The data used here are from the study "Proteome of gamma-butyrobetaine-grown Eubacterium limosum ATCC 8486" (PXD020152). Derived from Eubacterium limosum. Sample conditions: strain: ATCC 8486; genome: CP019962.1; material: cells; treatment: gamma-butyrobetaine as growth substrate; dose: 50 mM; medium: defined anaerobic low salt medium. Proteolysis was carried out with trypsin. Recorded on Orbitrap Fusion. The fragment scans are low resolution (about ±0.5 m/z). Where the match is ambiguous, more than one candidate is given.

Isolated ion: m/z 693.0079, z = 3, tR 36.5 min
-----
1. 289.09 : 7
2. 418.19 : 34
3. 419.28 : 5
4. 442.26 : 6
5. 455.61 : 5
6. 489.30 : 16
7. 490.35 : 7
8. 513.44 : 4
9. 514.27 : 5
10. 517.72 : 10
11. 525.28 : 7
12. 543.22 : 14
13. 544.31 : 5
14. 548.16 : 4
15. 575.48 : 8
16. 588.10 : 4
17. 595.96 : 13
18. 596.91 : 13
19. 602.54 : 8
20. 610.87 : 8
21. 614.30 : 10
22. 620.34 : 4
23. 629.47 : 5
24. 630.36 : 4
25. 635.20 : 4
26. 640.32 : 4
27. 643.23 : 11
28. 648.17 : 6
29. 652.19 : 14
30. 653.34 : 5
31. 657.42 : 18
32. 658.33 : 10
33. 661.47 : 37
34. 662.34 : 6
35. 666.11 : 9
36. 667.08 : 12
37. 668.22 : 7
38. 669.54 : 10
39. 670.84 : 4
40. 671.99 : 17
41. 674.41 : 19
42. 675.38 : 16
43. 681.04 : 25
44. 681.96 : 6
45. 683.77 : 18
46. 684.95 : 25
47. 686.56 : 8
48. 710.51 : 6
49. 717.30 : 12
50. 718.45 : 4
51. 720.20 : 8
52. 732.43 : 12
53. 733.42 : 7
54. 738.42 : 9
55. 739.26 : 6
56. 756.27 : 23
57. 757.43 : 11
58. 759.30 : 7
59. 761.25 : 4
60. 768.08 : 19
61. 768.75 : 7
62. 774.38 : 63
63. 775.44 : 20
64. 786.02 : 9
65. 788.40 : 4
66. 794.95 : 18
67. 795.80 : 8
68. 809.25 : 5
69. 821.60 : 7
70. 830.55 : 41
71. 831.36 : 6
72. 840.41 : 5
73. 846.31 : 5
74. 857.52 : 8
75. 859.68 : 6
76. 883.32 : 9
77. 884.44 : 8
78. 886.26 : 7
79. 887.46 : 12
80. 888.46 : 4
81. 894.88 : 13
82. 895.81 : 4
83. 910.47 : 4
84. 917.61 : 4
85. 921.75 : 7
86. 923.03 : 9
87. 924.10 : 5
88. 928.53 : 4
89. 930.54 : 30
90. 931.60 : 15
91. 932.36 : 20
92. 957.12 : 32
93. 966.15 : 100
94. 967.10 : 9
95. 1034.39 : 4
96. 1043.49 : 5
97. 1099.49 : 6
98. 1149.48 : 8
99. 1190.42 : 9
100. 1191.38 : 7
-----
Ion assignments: 289.09 (y3); 418.19 (y4); 489.30 (y5); 717.30 (y7); 774.38 (y8); 887.46 (y9); 1034.39 (y10); 517.72 (y10 2+); 1149.48 (y11); 610.87 (y12 2+); 661.47 (y13 2+); 732.43 (y15 2+); 768.08 (y16 2+); 932.36 (y19 2+); 543.22 (b5); 614.30 (b6); 756.27 (b8); 857.52 (b9); 928.53 (b10); 1043.49 (b11); 1190.42 (b12); 595.96 (b12 2+); 681.04 (b14 2+); 794.95 (b16 2+); 830.55 (b17 2+); 894.88 (b18 2+); 930.54 (b19 2+); 966.15 (b20 2+); 923.03 (y19-H2O 2+); 840.41 (b9-NH3); 643.23 (b13-H2O 2+); 671.99 (b14-H2O 2+); 786.02 (b16-H2O 2+); 957.12 (b20-H2O 2+); 652.19 (b13 2+ or y13-H2O 2+); 738.42 (b15 2+ or b8-H2O); 419.28 (y4 13C); 544.31 (b5 13C); 718.45 (y7 13C); 757.43 (b8 13C); 775.44 (y8 13C); 888.46 (y9 13C); 1191.38 (b12 13C)
Proposed sequence: TLNDVAAATADM[Oxidation]LGDLAEAAK, probability 0.99
Formula: C86H145N23O34S
Calculated mass: 2076.0045 Da
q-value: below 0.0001
Order taken from the database: T1-L2, N3-V5, D15-L16